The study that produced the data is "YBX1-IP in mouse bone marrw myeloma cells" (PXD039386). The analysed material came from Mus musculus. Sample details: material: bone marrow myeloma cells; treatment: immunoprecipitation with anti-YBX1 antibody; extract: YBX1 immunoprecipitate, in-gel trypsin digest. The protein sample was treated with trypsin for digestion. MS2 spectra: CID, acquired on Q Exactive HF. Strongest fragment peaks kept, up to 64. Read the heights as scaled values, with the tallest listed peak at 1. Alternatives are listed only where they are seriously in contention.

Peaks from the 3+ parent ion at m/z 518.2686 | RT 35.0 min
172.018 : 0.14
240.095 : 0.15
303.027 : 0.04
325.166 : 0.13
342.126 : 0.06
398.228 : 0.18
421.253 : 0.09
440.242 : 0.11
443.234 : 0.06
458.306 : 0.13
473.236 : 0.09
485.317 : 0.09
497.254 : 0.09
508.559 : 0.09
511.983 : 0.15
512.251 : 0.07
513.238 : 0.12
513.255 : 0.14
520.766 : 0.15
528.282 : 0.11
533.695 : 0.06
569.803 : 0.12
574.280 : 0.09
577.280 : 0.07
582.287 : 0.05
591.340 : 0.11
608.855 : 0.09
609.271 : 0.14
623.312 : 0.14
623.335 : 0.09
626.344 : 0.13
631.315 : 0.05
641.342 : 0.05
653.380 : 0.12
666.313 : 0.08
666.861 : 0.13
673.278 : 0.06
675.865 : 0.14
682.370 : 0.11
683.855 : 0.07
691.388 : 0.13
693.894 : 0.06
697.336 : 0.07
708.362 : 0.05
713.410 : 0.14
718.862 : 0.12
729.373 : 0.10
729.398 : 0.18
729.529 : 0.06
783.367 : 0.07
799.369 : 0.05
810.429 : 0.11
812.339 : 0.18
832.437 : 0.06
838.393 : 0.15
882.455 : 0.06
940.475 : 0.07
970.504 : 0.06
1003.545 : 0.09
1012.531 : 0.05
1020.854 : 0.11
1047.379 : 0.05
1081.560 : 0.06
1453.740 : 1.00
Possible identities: {"VSDILH(cam)SIFSSYK": "fair"}
Neutral mass: 1551.784 Da
Peak assignments:
y8^2 513.255
y9^2 569.803
y10^2 626.344
y5 631.315
y11^2 683.855
y12-17^2 718.862
y12 1453.740